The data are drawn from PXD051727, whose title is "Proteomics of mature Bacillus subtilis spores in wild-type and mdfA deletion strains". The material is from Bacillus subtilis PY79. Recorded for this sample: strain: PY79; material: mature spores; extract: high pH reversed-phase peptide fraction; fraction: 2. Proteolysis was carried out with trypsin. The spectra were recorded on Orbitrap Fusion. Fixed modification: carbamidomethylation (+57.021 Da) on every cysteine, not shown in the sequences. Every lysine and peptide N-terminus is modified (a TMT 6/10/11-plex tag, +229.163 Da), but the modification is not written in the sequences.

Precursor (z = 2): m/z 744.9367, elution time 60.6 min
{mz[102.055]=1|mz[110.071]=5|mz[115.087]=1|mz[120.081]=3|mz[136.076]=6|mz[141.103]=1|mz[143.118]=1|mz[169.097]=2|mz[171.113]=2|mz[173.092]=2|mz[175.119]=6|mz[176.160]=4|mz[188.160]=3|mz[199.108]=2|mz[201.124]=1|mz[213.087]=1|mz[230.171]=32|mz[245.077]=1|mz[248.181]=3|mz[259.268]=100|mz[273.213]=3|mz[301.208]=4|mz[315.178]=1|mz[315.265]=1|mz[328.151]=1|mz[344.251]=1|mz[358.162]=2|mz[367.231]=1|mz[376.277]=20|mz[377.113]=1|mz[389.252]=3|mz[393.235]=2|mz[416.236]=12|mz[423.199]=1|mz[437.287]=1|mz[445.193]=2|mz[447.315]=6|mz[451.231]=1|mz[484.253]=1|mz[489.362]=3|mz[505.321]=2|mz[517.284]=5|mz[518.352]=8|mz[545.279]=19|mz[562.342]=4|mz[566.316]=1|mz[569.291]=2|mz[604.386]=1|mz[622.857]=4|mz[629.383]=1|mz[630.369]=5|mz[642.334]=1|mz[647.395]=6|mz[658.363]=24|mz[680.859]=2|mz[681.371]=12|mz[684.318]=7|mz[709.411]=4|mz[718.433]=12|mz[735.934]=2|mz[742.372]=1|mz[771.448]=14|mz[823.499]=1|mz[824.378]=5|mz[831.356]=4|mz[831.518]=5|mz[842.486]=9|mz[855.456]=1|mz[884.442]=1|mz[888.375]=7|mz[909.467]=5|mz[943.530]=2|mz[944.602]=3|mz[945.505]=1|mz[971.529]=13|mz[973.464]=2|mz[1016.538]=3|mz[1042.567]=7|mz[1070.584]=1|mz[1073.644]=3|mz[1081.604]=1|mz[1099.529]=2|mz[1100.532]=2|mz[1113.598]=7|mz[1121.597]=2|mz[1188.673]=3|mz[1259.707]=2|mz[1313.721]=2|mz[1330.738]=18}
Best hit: ADELIAEAAK, high
PTMs: only the fixed ones; Monoisotopic mass: 1487.8601 Da; Precursor mass error: -0.8 ppm; Species: Bacillus subtilis; Observed mass: 1487.859 Da; Residues the ladder does not order: none
Assignments:
* 102.055 = immonium E
* 230.171 = tag ion
* 273.213 = a1
* 301.208 = b1
* 358.162 = int. DEL
* 376.277 = y1
* 416.236 = b2
* 447.315 = y2
* 517.284 = a3
* 518.352 = y3
* 545.279 = b3
* 629.383 = y4-H2O
* 630.369 = y4-NH3
* 647.395 = y4
* 658.363 = b4
* 718.433 = y5
* 735.934 = precursor-H2O^2
* 771.448 = b5
* 831.518 = y6
* 842.486 = b6
* 943.530 = a7
* 944.602 = y7
* 971.529 = b7
* 1042.567 = b8
* 1073.644 = y8
* 1113.598 = b9
* 1188.673 = y9